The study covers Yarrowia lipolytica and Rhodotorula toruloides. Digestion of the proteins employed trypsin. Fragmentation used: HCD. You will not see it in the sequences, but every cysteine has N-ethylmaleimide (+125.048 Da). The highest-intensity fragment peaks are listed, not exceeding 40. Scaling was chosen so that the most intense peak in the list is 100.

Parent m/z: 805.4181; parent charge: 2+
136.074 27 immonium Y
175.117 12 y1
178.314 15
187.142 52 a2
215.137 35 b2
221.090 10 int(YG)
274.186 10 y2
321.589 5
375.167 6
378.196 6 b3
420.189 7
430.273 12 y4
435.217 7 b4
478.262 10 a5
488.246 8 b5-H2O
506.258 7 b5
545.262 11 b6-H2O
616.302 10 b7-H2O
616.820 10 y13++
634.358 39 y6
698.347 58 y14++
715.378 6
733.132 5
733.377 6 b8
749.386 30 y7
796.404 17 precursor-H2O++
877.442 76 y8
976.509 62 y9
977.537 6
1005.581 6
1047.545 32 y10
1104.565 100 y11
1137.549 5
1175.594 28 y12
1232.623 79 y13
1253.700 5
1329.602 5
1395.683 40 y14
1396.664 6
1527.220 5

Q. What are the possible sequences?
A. TLYGAGAVQDGFGVVR (confidence 99%)

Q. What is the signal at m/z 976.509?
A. Ion: y9. m/z: 976.509. Corresponds to the last 9 residues (VQDGFGVVR), charge 1+.

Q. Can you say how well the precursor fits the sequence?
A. Theoretical m/z = 805.4203, thus error = -2.7 ppm.

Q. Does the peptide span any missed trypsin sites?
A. None present.